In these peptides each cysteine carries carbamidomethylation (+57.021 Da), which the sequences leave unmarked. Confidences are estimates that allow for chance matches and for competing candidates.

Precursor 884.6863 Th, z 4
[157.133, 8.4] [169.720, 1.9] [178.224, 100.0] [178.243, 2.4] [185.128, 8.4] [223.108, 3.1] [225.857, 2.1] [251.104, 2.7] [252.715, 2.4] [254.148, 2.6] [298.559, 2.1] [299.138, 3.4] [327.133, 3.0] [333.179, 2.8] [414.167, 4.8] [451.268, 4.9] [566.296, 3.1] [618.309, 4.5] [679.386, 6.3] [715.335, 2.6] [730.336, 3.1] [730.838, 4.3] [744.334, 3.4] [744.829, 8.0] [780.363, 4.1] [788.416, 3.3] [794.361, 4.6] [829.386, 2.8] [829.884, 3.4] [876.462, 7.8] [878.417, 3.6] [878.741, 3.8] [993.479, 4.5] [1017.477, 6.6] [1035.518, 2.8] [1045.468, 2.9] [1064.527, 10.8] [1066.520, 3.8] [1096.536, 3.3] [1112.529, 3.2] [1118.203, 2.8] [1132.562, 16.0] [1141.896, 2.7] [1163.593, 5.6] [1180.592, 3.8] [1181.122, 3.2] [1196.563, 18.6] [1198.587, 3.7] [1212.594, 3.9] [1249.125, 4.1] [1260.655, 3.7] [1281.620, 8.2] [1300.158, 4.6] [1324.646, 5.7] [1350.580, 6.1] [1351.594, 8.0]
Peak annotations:
451.268,y3 +LYR
566.296,y4 +D
679.386,y5 +I
1196.563,y10
1324.646,y11 +K
1212.594,y21^2+
185.128,b2 +IA
1112.529,b9
1035.518,y9-CH4SO
1132.562,y10-CH4SO
1180.592,y21-CH4SO^2+
254.148,b3-H2O
1260.655,b22-H2O^2+
157.133,a2
Proposed peptides:
1) IASYYYITHGTIATYNEHLKPTM[+15.9949]GDIDLYR (0.60)
Precursor neutral mass: 3534.716 Da
Likely co-fragmented peptide: ERTDTVDNNFSAHVAFLDVADGEK, 3+, precursor 884.08. Ions: y3 333.179, y6 618.309, y10 1064.527, y11 1163.593

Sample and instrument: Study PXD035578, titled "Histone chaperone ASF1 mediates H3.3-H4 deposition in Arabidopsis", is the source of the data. This sample is of Arabidopsis thaliana origin. Conditions of this sample: strain: Col-0; method: IP-MS, 140 min gradient, Orbitrap. The proteins underwent trypsin digestion. The fragmentation method was HCD.